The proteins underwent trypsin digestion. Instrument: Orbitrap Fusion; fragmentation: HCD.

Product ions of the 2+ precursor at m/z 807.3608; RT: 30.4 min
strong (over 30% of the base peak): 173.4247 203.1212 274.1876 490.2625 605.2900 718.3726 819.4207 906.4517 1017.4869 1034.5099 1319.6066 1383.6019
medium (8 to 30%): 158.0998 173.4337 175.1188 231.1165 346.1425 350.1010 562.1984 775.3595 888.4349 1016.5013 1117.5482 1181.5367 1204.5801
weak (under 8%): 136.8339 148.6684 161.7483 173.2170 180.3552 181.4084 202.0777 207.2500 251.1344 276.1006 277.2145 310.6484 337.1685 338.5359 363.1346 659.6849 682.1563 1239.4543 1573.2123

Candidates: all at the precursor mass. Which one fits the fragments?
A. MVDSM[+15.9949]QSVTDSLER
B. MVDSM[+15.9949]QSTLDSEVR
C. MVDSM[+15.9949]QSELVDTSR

Candidate B. How many b and y ions match? 8 for A, 12 for B and 8 for C.

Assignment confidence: 0.99
Interpreted peaks: y1+ +R = 175.1188, y2+ +V = 274.1876, y4+ +SE = 490.2625, y5+ +D = 605.2900, y6+ +L = 718.3726, y7+ +T = 819.4207, y8+ +S = 906.4517, y9+ +Q = 1034.5099, y10+ +M[+15.9949] = 1181.5367, y12+ +DS = 1383.6019, b2+ +MV = 231.1165, b3+ +D = 346.1425, y8-H2O+ = 888.4349, y9-H2O+ = 1016.5013, y9-NH3+ = 1017.4869, y10-CH4SO+ = 1117.5482, y11-CH4SO+ = 1204.5801, y12-CH4SO+ = 1319.6066, b5-H2O+ = 562.1984, a2+ = 203.1212, p-CH4SO++ = 775.3595, internal M[+15.9949]Q = 276.1006, internal DSM[+15.9949] = 350.1010, internal SM[+15.9949]Q = 363.1346